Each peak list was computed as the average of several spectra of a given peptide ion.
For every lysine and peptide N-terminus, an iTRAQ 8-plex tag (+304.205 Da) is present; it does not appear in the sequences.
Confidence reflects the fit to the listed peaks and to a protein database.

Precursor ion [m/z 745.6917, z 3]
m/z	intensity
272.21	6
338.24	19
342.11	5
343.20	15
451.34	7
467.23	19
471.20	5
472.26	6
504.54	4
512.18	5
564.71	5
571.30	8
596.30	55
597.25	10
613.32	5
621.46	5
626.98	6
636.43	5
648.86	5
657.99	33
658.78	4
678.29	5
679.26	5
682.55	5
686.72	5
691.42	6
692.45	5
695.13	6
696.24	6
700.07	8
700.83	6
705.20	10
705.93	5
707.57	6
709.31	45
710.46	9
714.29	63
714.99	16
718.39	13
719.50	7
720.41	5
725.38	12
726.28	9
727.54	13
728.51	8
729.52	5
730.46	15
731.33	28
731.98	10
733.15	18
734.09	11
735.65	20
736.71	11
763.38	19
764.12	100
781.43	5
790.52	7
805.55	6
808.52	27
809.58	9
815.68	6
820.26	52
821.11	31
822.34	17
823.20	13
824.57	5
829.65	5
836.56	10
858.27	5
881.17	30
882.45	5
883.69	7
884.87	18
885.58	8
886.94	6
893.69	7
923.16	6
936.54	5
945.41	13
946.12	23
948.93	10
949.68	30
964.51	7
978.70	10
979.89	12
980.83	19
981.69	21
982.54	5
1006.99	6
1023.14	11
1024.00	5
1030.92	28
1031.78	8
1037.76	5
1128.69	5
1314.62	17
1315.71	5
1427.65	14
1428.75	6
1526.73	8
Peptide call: EDSAEYEEGIVLEEYR (confidence 0.99)
Monoisotopic mass: 2234.0533 Da; Cleavages seen: 10 of 15; Order not fixed by the main ion series: E1-S3, A4-E5, Y6-E8
Annotated peaks:
m/z 338.24: y(2) +YR
m/z 467.23: y(3) +E
m/z 596.30: y(4) +E
m/z 709.31: y(5) +L
m/z 808.52: y(6) +V
m/z 978.70: y(8) +GI
m/z 636.43: b(3) +EDS
m/z 836.56: b(5) +AE
m/z 1314.62: b(9)
m/z 657.99: b(9)^2+
m/z 1427.65: b(10) +I
m/z 714.29: b(10)^2+
m/z 1526.73: b(11) +V
m/z 764.12: b(11)^2+
m/z 820.26: b(12)^2+ +L
m/z 884.87: b(13)^2+ +E
m/z 949.68: b(14)^2+ +E
m/z 1030.92: b(15)^2+ +Y
m/z 790.52: y(6)-H2O
m/z 648.86: b(9)-H2O^2+
m/z 597.25: y(4) M+1
m/z 710.46: y(5) M+1
m/z 809.58: y(6) M+1
m/z 1315.71: b(9) M+1
m/z 1428.75: b(10) M+1

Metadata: The analysed material came from Arabidopsis thaliana. Fragmented by CID. Fragment m/z values are accurate only to about 0.5.